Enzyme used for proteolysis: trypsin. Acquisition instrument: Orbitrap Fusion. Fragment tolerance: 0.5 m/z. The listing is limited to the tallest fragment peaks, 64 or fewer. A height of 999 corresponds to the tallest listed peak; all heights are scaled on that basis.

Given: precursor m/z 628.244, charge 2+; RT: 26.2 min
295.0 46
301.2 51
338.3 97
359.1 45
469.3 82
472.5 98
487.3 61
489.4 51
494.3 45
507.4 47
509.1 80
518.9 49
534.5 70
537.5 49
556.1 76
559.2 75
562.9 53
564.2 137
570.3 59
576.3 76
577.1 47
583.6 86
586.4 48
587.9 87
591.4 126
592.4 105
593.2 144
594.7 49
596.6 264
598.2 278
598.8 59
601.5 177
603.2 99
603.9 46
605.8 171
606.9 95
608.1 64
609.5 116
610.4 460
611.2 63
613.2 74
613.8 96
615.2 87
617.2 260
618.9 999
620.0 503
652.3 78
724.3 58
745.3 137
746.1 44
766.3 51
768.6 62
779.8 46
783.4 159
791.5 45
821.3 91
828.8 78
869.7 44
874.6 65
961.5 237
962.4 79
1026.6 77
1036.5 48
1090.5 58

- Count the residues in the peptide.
  Its length is 9 residues.

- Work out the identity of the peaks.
  b2+: 295.0
y2+: 338.3
y3+: 469.3
y4+: 598.2
prec-H2O++: 618.9
y5+: 745.3
y6+: 874.6
y7+: 961.5
y7+ iso1: 962.4
y8-H2O+: 1090.5

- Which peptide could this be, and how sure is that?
  M(ox)M(ox)SEFEMYR [confident]

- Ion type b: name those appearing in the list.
  b2.

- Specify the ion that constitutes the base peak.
  Ion: prec-H2O++. m/z: 618.9. Corresponds to the whole peptide after loss of water.

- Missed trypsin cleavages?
  Missed cleavages: none.

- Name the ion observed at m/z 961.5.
  Ion: y7+. m/z: 961.5. Corresponds to the last 7 residues (SEFEMYR), charge 1+.